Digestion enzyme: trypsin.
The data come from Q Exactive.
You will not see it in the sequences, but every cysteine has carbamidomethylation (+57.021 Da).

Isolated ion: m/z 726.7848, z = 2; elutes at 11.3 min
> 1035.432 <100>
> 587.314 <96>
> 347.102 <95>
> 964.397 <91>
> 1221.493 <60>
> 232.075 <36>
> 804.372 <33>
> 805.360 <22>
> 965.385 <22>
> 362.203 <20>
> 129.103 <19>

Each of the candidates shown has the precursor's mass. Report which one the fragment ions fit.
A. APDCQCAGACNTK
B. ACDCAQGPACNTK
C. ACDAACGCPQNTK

ACDAACGCPQNTK, labeled C. Matched b and y ions: 1 for A, 4 for B and 8 for C.

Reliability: very strong
Peaks accounted for: 129.10 y1-H2O; 232.08 b2; 347.10 b3; 362.20 y3; 587.31 y5; 804.37 y7; 964.40 y8; 1035.43 y9; 1221.49 y11